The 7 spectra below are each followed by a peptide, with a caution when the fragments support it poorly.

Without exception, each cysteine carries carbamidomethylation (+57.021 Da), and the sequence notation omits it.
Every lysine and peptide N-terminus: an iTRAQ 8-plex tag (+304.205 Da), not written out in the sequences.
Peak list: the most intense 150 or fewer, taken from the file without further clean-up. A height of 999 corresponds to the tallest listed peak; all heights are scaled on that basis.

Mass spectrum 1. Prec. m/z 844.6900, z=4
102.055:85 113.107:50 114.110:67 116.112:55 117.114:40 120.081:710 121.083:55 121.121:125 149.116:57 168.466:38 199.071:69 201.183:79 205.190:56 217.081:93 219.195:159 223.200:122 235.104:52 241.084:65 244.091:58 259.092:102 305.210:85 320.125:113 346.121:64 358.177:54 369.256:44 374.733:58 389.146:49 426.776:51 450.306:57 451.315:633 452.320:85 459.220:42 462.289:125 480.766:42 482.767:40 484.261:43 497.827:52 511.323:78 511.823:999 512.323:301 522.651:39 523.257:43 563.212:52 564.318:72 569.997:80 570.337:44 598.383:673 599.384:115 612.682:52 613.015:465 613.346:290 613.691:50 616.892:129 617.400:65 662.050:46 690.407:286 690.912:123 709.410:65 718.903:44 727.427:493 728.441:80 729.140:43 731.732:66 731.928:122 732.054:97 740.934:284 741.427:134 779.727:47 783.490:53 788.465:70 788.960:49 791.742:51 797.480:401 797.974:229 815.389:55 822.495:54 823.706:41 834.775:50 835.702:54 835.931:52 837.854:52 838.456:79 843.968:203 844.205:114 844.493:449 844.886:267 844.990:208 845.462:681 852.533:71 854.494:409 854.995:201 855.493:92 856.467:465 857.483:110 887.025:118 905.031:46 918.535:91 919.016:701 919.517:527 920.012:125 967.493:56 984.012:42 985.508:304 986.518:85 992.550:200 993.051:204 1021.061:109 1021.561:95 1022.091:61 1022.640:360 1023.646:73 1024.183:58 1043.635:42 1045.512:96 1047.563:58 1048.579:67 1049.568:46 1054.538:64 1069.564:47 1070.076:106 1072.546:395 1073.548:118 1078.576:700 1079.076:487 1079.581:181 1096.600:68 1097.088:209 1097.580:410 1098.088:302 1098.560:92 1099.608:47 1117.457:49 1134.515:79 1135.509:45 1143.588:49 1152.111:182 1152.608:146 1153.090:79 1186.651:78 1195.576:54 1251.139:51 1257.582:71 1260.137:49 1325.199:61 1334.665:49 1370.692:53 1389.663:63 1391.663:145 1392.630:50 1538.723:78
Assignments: Imm-E at 102.06, tag reporter at 113.11, tag reporter at 114.11, tag reporter at 116.11, tag reporter at 117.11, tag reporter at 121.12, internal SE-H2O at 199.07, internal SE at 217.08, internal NE at 244.09, internal EE at 259.09, whole tag at 305.21, internal FGD at 320.13, internal SEE at 346.12, internal PLM(+15.99) at 358.18, b1^2 at 369.26, b2^2 at 426.78, y1 at 451.32, y1 isotope at 452.32, b3^2 at 462.29, b4^2 at 511.82, b4^2 isotope at 512.32, y2 at 598.38, y2 isotope at 599.38, b6^2 at 616.89, b7^2 at 690.41, b7^2 isotope at 690.91, y3-H2O at 709.41, y3 at 727.43, b8-H2O^2 at 731.93, b8^2 at 740.93, b9-H2O^2 at 788.47, b9-H2O^2 isotope at 788.96, b9^2 at 797.48, y4-H2O at 838.46, b2 at 852.53, b10^2 at 854.49, b10^2 isotope at 855.00, b10^2 2nd isotope at 855.49, y4 at 856.47, b11^2 at 919.02, b11^2 isotope at 919.52, b11^2 2nd isotope at 920.01, y5-H2O at 967.49, y5 at 985.51, y5 isotope at 986.52, b12^2 at 992.55, b12^2 isotope at 993.05, b13^2 at 1021.06, b13^2 isotope at 1021.56, b4 at 1022.64, b4 isotope at 1023.65, y6-H2O at 1054.54, b14-H2O^2 at 1069.56, y6 at 1072.55, y6 isotope at 1073.55, b14^2 at 1078.58, b14^2 isotope at 1079.08, b14^2 2nd isotope at 1079.58, b15-NH3^2 at 1143.59, b15^2 at 1152.11, b15^2 isotope at 1152.61, b17-H2O^2 at 1251.14, b17^2 at 1260.14, y9 at 1391.66, y10 at 1538.72
Rank 1: KDAVPLM(+15.99)TLNEFGDFSEEEFK at M+1 (99%)

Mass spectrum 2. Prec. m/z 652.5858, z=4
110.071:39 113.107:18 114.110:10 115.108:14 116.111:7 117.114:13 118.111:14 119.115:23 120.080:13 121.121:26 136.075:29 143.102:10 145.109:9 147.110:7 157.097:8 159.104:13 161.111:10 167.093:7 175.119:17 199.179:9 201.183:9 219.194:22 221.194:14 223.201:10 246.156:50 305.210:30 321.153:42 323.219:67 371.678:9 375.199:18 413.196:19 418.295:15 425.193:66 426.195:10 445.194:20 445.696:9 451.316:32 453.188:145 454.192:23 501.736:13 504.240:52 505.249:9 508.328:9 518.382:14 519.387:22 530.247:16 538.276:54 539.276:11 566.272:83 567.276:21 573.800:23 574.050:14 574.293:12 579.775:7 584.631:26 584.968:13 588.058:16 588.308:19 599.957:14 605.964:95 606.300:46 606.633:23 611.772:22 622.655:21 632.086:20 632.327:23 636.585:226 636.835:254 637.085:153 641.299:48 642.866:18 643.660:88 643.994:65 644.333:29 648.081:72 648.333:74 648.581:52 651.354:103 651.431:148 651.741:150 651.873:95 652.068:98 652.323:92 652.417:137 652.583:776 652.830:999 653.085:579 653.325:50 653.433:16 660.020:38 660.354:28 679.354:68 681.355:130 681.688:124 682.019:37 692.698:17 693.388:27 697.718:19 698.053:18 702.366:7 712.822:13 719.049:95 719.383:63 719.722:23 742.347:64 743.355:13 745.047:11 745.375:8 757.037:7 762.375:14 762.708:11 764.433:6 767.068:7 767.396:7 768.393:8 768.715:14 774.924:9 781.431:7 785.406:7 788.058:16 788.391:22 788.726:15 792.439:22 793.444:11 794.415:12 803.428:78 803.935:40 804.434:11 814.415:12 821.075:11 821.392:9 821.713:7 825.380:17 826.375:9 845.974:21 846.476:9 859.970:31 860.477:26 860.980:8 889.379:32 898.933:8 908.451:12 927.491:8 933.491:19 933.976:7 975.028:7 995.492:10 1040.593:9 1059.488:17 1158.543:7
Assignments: Imm-H at 110.07, tag reporter at 113.11, tag reporter at 114.11, tag reporter at 115.11, tag reporter at 116.11, tag reporter at 117.11, tag reporter at 118.11, tag reporter at 119.12, tag reporter at 121.12, Imm-Y at 136.08, y1 at 175.12, y2 at 246.16, whole tag at 305.21, y5^2 at 321.15, y6^2 at 371.68, y3 at 375.20, y7-CH4SO^2 at 413.20, y7^2 at 445.19, y7^2 isotope at 445.70, y8^2 at 501.74, y4 at 504.24, y9^2 at 530.25, y10-CH4SO^2 at 579.78, y10^2 at 611.77, p-CH4SO^4 at 636.59, p-CH4SO^4 isotope at 636.84, p-CH4SO^4 2nd isotope at 637.09, y5 at 641.30, b9^2 at 642.87, p-H2O^4 at 648.08, p-NH3^4 at 648.33, p-NH3^4 isotope at 648.58, p^4 at 652.58, p^4 isotope at 652.83, p^4 2nd isotope at 653.09, b10^2 at 693.39, y12^2 at 712.82, y6 at 742.35, y6 isotope at 743.36, b17^3 at 745.05, b17^3 isotope at 745.38, b11^2 at 774.92, b18^3 at 788.06, b18^3 isotope at 788.39, b18^3 2nd isotope at 788.73, b12^2 at 803.43, b12^2 isotope at 803.94, b12^2 2nd isotope at 804.43, y7-CH4SO at 825.38, b13^2 at 859.97, b13^2 isotope at 860.48, b13^2 2nd isotope at 860.98, y7 at 889.38, b14^2 at 933.49, y9-CH4SO at 995.49, y9 at 1059.49
Rank 1: Q(-17.03)FGHILISTTYGIM(+15.99)THEEAR (65%)

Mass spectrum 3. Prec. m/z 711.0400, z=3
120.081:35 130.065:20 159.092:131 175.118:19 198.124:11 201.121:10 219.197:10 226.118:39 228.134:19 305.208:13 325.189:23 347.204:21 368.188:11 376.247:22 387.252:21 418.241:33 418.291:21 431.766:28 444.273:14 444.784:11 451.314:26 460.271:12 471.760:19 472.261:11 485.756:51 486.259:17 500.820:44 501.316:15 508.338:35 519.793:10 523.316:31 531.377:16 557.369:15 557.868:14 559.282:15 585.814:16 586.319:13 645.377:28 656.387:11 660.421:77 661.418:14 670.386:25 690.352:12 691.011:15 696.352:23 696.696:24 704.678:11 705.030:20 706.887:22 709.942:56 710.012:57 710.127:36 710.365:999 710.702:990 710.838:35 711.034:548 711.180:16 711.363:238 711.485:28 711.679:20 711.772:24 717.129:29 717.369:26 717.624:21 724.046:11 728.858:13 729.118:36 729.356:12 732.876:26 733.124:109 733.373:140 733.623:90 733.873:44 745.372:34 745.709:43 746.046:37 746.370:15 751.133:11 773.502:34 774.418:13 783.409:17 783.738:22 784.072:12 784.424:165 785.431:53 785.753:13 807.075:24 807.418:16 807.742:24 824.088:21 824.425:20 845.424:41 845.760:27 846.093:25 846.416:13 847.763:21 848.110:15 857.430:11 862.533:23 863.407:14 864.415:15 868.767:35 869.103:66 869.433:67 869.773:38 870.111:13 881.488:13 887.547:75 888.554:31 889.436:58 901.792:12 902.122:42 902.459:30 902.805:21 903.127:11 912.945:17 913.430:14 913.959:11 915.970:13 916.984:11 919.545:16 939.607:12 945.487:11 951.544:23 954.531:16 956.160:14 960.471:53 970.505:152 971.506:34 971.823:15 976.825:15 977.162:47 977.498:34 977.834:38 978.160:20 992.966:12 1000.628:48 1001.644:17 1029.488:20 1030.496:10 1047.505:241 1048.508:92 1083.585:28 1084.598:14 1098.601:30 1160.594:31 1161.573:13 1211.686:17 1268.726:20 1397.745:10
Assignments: Imm-W at 159.09, y1 at 175.12, y3 at 347.20, b1 at 376.25, y4 at 418.24, b2 at 523.32, y6 at 645.38, b3 at 670.39, p-NH3^3 at 705.03, p^3 at 710.70, p^3 isotope at 711.03, p^3 2nd isotope at 711.36, y7 at 774.42, b4 at 784.42, b4 isotope at 785.43, y8 at 889.44, y9 at 960.47, b5 at 970.51, b5 isotope at 971.51, y10-H2O at 1029.49, y10-H2O isotope at 1030.50, y10 at 1047.51, y10 isotope at 1048.51, b6 at 1083.59, y11 at 1160.59
Rank 1: AFFNWISADENIATAR at M+1 (99%)

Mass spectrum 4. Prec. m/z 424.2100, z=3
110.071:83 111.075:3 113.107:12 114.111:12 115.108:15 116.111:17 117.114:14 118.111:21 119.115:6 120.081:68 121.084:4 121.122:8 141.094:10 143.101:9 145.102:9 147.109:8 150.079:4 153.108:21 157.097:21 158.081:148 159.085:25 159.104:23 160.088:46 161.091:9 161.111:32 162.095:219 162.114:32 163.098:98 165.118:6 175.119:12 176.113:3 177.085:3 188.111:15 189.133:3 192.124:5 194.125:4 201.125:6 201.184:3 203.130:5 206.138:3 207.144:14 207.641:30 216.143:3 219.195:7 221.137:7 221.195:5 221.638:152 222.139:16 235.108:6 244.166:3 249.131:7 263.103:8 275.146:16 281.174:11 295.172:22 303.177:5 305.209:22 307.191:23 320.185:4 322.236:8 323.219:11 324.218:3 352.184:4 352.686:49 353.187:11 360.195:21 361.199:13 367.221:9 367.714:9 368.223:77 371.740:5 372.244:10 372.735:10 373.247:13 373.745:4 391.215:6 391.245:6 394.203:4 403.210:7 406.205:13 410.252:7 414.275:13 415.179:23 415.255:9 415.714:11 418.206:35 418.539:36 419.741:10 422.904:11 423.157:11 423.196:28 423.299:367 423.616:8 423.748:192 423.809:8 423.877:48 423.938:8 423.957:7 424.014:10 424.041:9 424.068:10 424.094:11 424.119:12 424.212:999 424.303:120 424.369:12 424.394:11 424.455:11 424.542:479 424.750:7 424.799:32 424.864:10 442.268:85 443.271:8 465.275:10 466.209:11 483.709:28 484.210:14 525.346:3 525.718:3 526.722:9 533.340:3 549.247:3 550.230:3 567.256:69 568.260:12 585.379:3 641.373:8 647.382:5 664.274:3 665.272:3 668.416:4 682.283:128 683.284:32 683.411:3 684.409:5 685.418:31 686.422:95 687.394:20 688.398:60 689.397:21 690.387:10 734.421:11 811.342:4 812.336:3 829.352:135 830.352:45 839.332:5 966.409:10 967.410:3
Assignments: Imm-H at 110.07, Imm-H isotope at 111.08, tag reporter at 113.11, tag reporter at 114.11, tag reporter at 115.11, tag reporter at 116.11, tag reporter at 117.11, tag reporter at 118.11, tag reporter at 119.12, tag reporter at 121.12, y1 at 175.12, b1^2 at 221.64, b1^2 isotope at 222.14, b2^2 at 295.17, y2 at 303.18, b3^2 at 352.69, b3^2 isotope at 353.19, b4-H2O^2 at 394.20, b4^2 at 403.21, a1 at 414.28, y6^2 at 415.18, p-H2O^3 at 418.21, p-NH3^3 at 418.54, p^3 at 424.21, b1 at 442.27, b1 isotope at 443.27, y3 at 466.21, y4-H2O at 549.25, y4-NH3 at 550.23, y4 at 567.26, y4 isotope at 568.26, y5-H2O at 664.27, y5 at 682.28, y5 isotope at 683.28, y6-H2O at 811.34, y6 at 829.35, y6 isotope at 830.35
Rank 1: HFDTM(+31.99)QR (90%)

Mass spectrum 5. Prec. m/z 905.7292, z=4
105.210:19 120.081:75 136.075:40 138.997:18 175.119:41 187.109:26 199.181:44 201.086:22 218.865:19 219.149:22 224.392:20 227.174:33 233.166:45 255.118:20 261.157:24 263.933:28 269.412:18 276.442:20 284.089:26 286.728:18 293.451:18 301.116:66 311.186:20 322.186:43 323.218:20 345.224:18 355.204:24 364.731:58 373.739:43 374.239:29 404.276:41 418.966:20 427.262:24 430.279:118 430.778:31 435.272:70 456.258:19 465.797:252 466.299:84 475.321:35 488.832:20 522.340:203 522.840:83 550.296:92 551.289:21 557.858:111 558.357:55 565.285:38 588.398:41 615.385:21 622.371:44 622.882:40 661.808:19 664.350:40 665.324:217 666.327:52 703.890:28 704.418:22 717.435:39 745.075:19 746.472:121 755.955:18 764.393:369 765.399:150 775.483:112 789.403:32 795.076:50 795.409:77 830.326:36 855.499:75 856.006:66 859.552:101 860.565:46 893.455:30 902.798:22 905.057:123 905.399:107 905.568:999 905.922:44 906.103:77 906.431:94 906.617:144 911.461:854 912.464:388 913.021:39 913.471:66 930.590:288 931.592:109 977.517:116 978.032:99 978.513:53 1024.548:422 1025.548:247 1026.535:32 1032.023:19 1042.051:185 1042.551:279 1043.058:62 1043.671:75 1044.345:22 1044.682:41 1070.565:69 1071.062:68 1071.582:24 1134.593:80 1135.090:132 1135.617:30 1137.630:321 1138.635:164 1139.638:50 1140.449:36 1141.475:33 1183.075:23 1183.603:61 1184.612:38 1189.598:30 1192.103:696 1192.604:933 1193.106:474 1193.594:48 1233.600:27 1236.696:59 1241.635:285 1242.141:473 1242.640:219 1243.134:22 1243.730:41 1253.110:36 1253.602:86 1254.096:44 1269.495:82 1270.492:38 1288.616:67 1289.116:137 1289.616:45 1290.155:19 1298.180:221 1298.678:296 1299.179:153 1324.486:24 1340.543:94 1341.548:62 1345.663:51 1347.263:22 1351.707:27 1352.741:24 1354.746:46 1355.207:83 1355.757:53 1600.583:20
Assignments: Imm-Y at 136.08, y1 at 175.12, internal LL-CO at 199.18, internal AE at 201.09, internal LL at 227.17, internal LF-CO at 233.17, internal LF at 261.16, internal GQD at 301.12, y2 at 322.19, b1 at 404.28, y3 at 435.27, b2 at 475.32, y4 at 550.30, b3 at 588.40, y5 at 665.32, y5 isotope at 666.33, b5 at 746.47, y6 at 764.39, y6 isotope at 765.40, b13^2 at 855.50, b13^2 isotope at 856.01, b6 at 859.55, y7-H2O at 893.46, y7 at 911.46, y7 isotope at 912.46, b14^2 at 913.02, y7 2nd isotope at 913.47, b7 at 930.59, b7 isotope at 931.59, b15^2 at 977.52, y8 at 1024.55, y8 isotope at 1025.55, b16^2 at 1042.05, b16^2 isotope at 1042.55, b16^2 2nd isotope at 1043.06, b8 at 1043.67, b8 isotope at 1044.68, b17^2 at 1070.57, b17^2 isotope at 1071.06, b18^2 at 1134.59, b18^2 isotope at 1135.09, y9 at 1137.63, y9 isotope at 1138.64, y9 2nd isotope at 1139.64, b19-NH3^2 at 1183.60, b19^2 at 1192.10, b19^2 isotope at 1192.60, b19^2 2nd isotope at 1193.11, y10 at 1236.70, b20^2 at 1241.64, b20^2 isotope at 1242.14, b20^2 2nd isotope at 1242.64, b20^2 3rd isotope at 1243.13, y20^2 at 1253.11, y20^2 isotope at 1253.60, y20^2 2nd isotope at 1254.10, y21^2 at 1288.62, y21^2 isotope at 1289.12, y21^2 2nd isotope at 1289.62, b21^2 at 1298.18, b21^2 isotope at 1298.68, b21^2 2nd isotope at 1299.18, y11 at 1351.71
Rank 1: VALTGLAIAEYFRDEEGQDVLLFVDN(+0.98)IFR at M+1 (90%)

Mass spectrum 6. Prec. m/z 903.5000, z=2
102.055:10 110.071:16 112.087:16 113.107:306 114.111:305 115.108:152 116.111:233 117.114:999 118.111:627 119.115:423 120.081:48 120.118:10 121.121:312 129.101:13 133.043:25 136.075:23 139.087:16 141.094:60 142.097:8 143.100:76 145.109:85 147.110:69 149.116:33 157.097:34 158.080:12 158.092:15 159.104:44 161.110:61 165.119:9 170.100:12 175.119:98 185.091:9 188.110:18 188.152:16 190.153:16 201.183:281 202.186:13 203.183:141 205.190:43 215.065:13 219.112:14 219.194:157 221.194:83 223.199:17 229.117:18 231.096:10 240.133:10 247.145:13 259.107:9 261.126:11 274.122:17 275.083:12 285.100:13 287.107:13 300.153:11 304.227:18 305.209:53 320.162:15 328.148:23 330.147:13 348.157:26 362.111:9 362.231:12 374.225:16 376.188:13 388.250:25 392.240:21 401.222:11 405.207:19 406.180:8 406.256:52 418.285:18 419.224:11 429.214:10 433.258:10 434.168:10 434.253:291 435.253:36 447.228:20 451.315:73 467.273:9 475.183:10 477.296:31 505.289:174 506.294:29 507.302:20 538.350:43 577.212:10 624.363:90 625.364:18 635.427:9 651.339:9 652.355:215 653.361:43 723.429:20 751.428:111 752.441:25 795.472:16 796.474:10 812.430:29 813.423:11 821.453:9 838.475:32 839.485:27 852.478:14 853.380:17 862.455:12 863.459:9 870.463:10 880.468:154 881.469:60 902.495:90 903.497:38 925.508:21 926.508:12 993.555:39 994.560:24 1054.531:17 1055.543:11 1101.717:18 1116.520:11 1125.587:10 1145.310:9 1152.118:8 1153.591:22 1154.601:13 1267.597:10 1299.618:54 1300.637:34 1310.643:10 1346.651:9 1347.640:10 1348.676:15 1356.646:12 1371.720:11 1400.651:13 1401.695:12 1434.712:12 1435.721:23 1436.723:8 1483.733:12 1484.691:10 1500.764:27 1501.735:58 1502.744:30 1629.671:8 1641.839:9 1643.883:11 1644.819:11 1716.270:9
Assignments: Imm-E at 102.06, tag reporter at 113.11, tag reporter at 114.11, tag reporter at 115.11, tag reporter at 116.11, tag reporter at 117.11, tag reporter at 118.11, tag reporter at 119.12, tag reporter at 120.12, tag reporter at 121.12, Imm-C(cam) at 133.04, whole tag at 305.21, internal CNS at 362.11, internal FVE at 376.19, a1 at 406.26, b1 at 434.25, b1 isotope at 435.25, y1 at 451.32, a2 at 477.30, b2 at 505.29, b2 isotope at 506.29, b2 2nd isotope at 507.30, y2 at 538.35, a3 at 624.36, a3 isotope at 625.36, b3 at 652.36, b3 isotope at 653.36, a4 at 723.43, b4 at 751.43, y4 at 812.43, a5 at 852.48, b5-H2O at 862.46, b5-H2O isotope at 863.46, b5 at 880.47, b5 isotope at 881.47, y5 at 925.51, y5 isotope at 926.51, b6 at 993.56, b6 isotope at 994.56, y6 at 1054.53, y6 isotope at 1055.54, a7 at 1125.59, b7 at 1153.59, b7 isotope at 1154.60, y9 at 1371.72
Rank 1: EAFVELCNSK at M+1 (99%)

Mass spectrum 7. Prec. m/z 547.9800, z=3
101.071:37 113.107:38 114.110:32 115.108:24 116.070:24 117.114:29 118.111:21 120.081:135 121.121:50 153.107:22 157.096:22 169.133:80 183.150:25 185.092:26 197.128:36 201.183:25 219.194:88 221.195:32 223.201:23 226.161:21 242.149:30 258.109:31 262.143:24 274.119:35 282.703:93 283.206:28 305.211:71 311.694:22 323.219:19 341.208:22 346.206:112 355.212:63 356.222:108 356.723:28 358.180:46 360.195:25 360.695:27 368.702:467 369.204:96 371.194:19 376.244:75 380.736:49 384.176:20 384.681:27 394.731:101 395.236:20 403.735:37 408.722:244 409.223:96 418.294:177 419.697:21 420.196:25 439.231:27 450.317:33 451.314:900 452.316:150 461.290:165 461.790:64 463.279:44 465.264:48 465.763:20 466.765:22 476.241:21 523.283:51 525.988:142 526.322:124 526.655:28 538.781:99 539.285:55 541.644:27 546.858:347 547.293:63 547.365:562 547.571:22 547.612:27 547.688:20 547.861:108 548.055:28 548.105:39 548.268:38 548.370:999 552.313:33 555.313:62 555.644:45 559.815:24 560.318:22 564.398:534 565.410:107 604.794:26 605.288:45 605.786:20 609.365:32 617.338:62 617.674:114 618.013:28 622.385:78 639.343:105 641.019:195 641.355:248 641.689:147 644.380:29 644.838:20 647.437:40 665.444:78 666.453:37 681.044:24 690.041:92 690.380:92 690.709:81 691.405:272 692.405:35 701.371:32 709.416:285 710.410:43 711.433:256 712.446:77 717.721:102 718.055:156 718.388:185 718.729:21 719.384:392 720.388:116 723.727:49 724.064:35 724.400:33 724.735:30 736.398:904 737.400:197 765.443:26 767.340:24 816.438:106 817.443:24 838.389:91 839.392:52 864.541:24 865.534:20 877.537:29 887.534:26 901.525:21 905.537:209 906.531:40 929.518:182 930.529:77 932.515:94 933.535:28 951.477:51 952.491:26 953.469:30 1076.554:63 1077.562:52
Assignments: tag reporter at 113.11, tag reporter at 114.11, tag reporter at 115.11, tag reporter at 117.11, tag reporter at 118.11, tag reporter at 121.12, whole tag at 305.21, y6^2 at 368.70, y6^2 isotope at 369.20, b1 at 418.29, y3 at 439.23, y8^2 at 466.77, y10^2 at 538.78, y10^2 isotope at 539.29, p-H2O^3 at 541.64, y4 at 552.31, b3 at 622.39, y5 at 639.34, b4-H2O at 691.41, b4-H2O isotope at 692.41, b4 at 709.42, y6 at 736.40, y6 isotope at 737.40, a6 at 877.54, b6-H2O at 887.53, b6 at 905.54, y8 at 932.52
Rank 1: IFGSPVPSIYTR at M+1 (99%)

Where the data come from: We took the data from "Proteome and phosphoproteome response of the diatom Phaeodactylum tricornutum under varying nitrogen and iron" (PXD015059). The sample material stems from Phaeodactylum tricornutum. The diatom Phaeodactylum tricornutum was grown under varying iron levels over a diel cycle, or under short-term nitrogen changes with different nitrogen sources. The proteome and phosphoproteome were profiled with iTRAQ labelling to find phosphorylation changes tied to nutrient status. Proteins were cut into peptides with trypsin. Run on LTQ Orbitrap Velos.